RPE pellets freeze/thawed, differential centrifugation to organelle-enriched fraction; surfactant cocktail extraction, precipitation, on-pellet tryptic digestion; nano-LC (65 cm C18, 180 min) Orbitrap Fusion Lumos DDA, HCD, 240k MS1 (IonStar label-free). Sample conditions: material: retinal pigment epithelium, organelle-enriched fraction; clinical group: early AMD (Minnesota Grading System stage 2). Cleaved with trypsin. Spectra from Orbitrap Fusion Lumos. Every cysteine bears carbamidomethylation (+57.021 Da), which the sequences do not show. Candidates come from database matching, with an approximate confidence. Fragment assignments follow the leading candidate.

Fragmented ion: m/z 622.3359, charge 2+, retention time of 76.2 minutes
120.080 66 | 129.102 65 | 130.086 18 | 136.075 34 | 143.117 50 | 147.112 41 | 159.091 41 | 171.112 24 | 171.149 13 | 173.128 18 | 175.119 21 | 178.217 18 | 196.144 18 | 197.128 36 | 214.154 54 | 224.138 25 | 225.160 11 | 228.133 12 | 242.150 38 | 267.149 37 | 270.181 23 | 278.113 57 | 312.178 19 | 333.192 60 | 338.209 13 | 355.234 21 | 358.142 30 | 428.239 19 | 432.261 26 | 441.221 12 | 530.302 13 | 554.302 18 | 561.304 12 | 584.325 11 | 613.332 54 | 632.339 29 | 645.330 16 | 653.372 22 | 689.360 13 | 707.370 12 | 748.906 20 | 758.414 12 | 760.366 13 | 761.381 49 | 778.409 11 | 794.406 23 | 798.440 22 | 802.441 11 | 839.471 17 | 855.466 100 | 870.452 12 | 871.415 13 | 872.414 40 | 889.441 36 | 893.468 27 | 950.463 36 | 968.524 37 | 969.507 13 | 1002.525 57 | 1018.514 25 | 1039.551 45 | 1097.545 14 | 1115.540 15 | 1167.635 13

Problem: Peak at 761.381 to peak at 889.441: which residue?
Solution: They sit 128.060 apart, and that matches glutamine (Q) (residue mass 128.059).

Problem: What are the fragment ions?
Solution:
* 147.11 = y(1)
* 333.19 = y(2)
* 432.26 = y(3)
* 561.30 = y(4)
* 632.34 = y(5)
* 761.38 = y(6)
* 889.44 = y(7)
* 1002.53 = y(8)
* 242.15 = b(2)
* 355.23 = b(3)
* 129.10 = y(1)-18
* 130.09 = y(1)-17
* 872.41 = y(7)-17
* 224.14 = b(2)-18
* 338.21 = b(3)-17
* 794.41 = b(7)-18
* 893.47 = b(8)-18
* 214.15 = a(2)
* 613.33 = precursor-18^2
* 159.09 = imm(W)

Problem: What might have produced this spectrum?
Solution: QLLQEAEVWK
Confidence in the match: 99%
Other candidates: none